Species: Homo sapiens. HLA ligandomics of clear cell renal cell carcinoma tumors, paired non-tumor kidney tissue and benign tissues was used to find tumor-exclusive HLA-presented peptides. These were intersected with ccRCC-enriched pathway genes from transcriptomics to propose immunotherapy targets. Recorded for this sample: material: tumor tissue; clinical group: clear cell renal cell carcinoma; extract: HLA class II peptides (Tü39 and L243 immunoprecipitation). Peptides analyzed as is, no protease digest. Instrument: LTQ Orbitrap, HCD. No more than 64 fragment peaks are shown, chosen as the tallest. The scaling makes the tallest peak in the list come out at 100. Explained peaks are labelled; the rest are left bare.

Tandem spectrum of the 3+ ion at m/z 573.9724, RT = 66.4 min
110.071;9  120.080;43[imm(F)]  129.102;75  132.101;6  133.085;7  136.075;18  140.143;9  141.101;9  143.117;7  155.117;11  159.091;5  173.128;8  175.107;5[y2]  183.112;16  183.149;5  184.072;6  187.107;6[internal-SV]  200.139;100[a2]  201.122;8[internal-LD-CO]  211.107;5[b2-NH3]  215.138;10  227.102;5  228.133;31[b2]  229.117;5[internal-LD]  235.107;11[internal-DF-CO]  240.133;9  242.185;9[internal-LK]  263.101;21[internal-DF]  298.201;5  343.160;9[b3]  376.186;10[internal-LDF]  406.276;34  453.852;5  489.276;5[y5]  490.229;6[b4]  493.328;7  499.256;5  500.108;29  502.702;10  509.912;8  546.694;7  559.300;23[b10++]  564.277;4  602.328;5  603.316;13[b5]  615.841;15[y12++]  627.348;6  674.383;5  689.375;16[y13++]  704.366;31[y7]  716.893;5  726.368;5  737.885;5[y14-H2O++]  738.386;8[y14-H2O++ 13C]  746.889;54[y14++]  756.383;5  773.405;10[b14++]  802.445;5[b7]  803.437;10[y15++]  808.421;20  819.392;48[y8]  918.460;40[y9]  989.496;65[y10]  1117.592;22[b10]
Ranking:
* NLDFLKAVDTNRASVG (high)
PTMs: none
Formula: C74H122N22O25
Share of listed intensity explained: 63%
Backbone bonds with an ion: 12 of 15
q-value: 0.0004
From protein: Plexin domain-containing protein 2 (PLXDC2, Q6UX71)
Residues: 68-83
Organism: Homo sapiens
Observed mass: 1718.895 Da
Order not fixed by the main ion series: R12-S14, V15-G16